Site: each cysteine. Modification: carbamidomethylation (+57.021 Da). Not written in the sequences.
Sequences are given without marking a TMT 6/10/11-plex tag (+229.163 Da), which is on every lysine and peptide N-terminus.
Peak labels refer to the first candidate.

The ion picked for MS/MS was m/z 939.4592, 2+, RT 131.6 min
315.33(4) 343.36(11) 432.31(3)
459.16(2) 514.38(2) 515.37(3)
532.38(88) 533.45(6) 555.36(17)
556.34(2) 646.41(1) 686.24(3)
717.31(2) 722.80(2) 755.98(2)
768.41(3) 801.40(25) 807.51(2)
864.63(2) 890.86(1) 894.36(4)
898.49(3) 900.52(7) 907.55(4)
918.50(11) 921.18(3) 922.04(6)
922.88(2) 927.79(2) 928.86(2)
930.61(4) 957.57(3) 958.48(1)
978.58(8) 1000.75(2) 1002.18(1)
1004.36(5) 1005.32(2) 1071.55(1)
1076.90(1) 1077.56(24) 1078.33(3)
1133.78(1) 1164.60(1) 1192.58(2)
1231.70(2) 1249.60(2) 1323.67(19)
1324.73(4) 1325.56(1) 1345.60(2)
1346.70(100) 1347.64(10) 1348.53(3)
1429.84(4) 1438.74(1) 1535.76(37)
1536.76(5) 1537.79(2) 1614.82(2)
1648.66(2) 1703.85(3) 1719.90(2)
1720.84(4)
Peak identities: 315.33 = a1, 343.36 = b1, 514.38 = y4-H2O, 515.37 = y4-NH3, 532.38 = y4, 533.45 = y4 isotope, 555.36 = b3, 556.34 = b3 isotope, 768.41 = y14++, 801.40 = b5, 807.51 = y6, 900.52 = b6, 930.61 = prec-H2O++, 957.57 = b7, 958.48 = b7 isotope, 978.58 = y9, 1071.55 = b9, 1077.56 = y10, 1192.58 = y11, 1323.67 = y12, 1324.73 = y12 isotope, 1346.70 = b11, 1347.64 = b11 isotope, 1535.76 = y14, 1536.76 = y14 isotope, 1703.85 = b14
ID: LPDMDVGGGCDPFLR - near certain
Modifications: only the fixed ones | Chemical formula: C78[13C]4H129N20[15N]O25S2 | Calculated monoisotopic mass: 1876.9014 Da | Mass error: +1.3 ppm | Source protein: Growth hormone-regulated TBC protein 1 (PAPYR_4765, A0ABQ8UJ36) | Location: 205-219 | Protein's organism: Paratrimastix pyriformis | Neutral mass: 1876.904 Da

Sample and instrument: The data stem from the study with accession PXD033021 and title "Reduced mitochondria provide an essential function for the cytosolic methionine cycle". Organism(s): Paratrimastix pyriformis. The study maps the subcellular proteome of the free-living anaerobic flagellate Paratrimastix pyriformis, which has reduced mitochondria, using LOPIT. Differential centrifugation fractions were TMT-labelled, pooled into one multiplex and split into high-pH reversed-phase fractions, to assign proteins to organelles including those of one-carbon folate metabolism. The sample: material: cells; tmt channels: differential centrifugation subcellular fractions (LOPIT). Enzyme used for proteolysis: trypsin. The instrument was Orbitrap Fusion, and the fragmentation method was CID. Fragment m/z values are accurate only to about 0.5.